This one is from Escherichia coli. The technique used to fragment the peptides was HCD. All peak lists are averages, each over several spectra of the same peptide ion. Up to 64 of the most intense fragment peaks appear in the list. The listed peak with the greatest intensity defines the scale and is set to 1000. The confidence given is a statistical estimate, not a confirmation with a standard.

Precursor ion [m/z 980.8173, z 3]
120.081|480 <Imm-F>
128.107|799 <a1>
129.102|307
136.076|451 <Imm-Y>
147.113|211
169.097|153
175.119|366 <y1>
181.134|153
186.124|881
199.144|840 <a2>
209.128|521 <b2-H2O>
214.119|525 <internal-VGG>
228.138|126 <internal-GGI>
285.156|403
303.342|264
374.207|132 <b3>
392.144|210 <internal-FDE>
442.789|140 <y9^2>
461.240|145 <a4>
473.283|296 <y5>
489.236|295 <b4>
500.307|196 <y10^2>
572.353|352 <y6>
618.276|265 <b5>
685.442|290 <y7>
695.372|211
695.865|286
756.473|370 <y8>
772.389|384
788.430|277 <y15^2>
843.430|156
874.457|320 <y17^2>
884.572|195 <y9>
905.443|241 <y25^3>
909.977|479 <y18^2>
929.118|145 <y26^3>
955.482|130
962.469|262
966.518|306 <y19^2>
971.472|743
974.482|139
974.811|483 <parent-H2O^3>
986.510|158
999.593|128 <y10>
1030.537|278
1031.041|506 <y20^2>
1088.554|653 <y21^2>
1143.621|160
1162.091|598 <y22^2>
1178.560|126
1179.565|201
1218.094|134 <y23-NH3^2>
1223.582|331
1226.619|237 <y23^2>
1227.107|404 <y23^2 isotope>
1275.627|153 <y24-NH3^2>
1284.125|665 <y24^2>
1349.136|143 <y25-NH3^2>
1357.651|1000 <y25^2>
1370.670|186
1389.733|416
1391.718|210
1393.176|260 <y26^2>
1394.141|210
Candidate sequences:
  (ac)-LAFDEFDELAGDRAYADDKAIVGGIAR [99%]
PTMs: acetylation on the N-terminus | Elemental formula: C130H198N34O44 | Share of listed intensity explained: 67% | Protein match: Acetyl-coenzyme A carboxylase carboxyl transferase subunit alpha (accA, P0ABD5) | Position in protein: 81-107 | Species: Escherichia coli | Order not shown by the fragments: G11-D12, R13-D17, G23-A26